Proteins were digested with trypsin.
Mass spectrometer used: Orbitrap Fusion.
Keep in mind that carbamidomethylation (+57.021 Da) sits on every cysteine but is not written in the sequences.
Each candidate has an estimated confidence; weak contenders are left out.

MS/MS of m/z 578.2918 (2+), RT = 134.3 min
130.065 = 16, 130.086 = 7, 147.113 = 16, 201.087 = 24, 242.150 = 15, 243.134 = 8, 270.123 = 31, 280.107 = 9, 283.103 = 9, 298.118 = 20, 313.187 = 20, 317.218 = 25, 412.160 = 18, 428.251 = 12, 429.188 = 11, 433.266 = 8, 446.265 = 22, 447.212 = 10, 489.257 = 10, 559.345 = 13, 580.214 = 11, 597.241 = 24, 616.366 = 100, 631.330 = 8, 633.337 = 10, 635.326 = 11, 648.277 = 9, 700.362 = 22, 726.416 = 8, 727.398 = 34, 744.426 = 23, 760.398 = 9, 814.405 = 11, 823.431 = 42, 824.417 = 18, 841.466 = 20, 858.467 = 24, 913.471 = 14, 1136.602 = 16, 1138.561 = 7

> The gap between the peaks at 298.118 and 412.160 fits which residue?
Spacing 114.042 -> asparagine (N), residue mass 114.043.

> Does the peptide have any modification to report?
Yep: cyclisation to pyroglutamate on the N-terminus.

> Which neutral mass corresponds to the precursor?
Result 1154.569 Da; calc: (m/z − 1.00728) × 2.

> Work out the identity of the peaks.
147.11 = y1+ +K, 317.22 = y3+ +GL, 446.27 = y4+ +E, 559.35 = y5+ +L, 616.37 = y6+ +G, 744.43 = y7+ +Q, 858.47 = y8+ +N, 298.12 = b2+ +(pyro)-QW, 412.16 = b3+ +N, 597.24 = b5+ +QG, 130.09 = y1-NH3+, 428.25 = y4-H2O+, 726.42 = y7-H2O+, 727.40 = y7-NH3+, 280.11 = b2-H2O+, 580.21 = b5-NH3+, 270.12 = a2+, 243.13 = internal-LE, 429.19 = internal-WNQ

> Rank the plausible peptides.
1. (pyro)-QWNQGLEGLK 99%

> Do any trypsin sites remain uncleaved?
Count: 0.